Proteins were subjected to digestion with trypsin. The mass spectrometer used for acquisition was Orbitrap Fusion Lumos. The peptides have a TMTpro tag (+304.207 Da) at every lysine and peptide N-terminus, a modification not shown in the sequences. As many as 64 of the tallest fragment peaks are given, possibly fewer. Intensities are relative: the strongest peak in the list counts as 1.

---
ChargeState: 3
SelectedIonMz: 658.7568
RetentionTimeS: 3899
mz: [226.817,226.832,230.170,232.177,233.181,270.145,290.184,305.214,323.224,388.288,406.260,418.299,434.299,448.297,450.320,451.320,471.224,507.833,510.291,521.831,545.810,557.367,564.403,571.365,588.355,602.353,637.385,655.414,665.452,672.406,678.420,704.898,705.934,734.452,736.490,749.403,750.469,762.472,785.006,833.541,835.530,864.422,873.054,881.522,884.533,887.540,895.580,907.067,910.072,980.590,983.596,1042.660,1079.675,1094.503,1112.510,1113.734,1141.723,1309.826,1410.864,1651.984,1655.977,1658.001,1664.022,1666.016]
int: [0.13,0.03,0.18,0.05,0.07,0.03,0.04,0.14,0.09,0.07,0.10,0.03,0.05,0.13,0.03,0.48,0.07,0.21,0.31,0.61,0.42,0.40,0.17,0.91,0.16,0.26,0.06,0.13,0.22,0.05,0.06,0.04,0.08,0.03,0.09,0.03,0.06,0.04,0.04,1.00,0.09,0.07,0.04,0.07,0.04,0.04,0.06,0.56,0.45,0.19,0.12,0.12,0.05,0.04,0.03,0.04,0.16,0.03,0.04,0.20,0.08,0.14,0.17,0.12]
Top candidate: TGKFVPATLK (confident)
Modifications: only the fixed ones
Theoretical neutral mass: 1973.2495 Da
Mass error: -0.5 ppm
Explained intensity: 47%
Bond coverage: 8 of 9
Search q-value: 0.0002
Measured neutral mass: 1973.249 Da
Fragment annotation:
451.320 → y1 +K
564.403 → y2 +L
665.452 → y3 +T
736.490 → y4 +A
833.541 → y5 +P
1079.675 → y7 +FV
785.006 → y9^2 +GK
406.260 → b1 +T
895.580 → b3 +GK
448.297 → b3^2
1042.660 → b4 +F
521.831 → b4^2
1141.723 → b5 +V
571.365 → b5^2
655.414 → b7^2 +PA
1410.864 → b8 +T
705.934 → b8^2
762.472 → b9^2 +L
434.299 → y1-NH3
1113.734 → a5
270.145 → internal PAT
305.214 → cleaved tag
Likely co-fragmented peptide: LTDDDM(+15.99)TIIEGK (3+), giving y3 637.385, b4 749.403, y4 750.469, b5 864.422, b7 1112.510